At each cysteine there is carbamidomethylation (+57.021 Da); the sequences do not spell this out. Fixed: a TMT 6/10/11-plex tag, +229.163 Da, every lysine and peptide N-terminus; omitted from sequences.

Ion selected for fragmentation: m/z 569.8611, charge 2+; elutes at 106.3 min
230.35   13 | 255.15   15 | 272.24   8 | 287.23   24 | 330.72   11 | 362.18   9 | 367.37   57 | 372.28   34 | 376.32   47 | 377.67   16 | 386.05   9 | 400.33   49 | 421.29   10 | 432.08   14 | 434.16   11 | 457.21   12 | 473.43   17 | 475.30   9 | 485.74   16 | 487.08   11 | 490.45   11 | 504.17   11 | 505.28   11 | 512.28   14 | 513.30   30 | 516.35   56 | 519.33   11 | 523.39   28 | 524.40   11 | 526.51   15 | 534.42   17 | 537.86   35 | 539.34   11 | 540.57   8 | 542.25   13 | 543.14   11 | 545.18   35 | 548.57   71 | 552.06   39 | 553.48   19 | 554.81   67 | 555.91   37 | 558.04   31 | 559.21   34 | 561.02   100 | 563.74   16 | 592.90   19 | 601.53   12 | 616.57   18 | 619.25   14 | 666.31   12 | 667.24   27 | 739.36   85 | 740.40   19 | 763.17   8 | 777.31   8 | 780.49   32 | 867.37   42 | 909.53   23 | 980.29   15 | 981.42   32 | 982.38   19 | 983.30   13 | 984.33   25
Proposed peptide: GLPGLLSPR (confident)
Modified residues: only the fixed ones
Matched intensity: 28%
Cleavages seen: 5 of 8
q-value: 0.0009
Protein: BLOC-2 complex member HPS6 (HPS6, Q86YV9)
Position in protein: 257-265
Precursor neutral mass: 1137.708 Da
Matched peaks:
230.35   13 ? | 255.15   15 y2-NH3 | 272.24   8 y2 | 287.23   24 b1 | 330.72   11 ? | 362.18   9 ? | 367.37   57 ? | 372.28   34 a2 | 376.32   47 ? | 377.67   16 ? | 386.05   9 ? | 400.33   49 b2 | 421.29   10 ? | 432.08   14 ? | 434.16   11 ? | 457.21   12 ? | 473.43   17 ? | 475.30   9 ? | 485.74   16 ? | 487.08   11 ? | 490.45   11 ? | 504.17   11 ? | 505.28   11 ? | 512.28   14 ? | 513.30   30 ? | 516.35   56 ? | 519.33   11 ? | 523.39   28 ? | 524.40   11 ? | 526.51   15 ? | 534.42   17 ? | 537.86   35 ? | 539.34   11 ? | 540.57   8 ? | 542.25   13 ? | 543.14   11 ? | 545.18   35 ? | 548.57   71 ? | 552.06   39 ? | 553.48   19 ? | 554.81   67 ? | 555.91   37 ? | 558.04   31 ? | 559.21   34 ? | 561.02   100 parent-H2O 2+ | 563.74   16 ? | 592.90   19 ? | 601.53   12 ? | 616.57   18 ? | 619.25   14 ? | 666.31   12 ? | 667.24   27 b5 | 739.36   85 y7 | 740.40   19 y7 isotope | 763.17   8 ? | 777.31   8 ? | 780.49   32 b6 | 867.37   42 b7 | 909.53   23 ? | 980.29   15 ? | 981.42   32 ? | 982.38   19 ? | 983.30   13 ? | 984.33   25 ?

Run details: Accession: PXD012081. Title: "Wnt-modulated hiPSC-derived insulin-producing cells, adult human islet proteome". The specimen is from Homo sapiens. Conditions of this sample: run type: fraction series; material: hiPSC-derived pancreatic endocrine cells and adult pancreatic islets (mixed in TMT pool); extract: basic pH reversed-phase peptide fraction. The proteins were cleaved with trypsin. Mass spectrometer Orbitrap Fusion, fragmentation CID. Fragment tolerance: 0.5 m/z.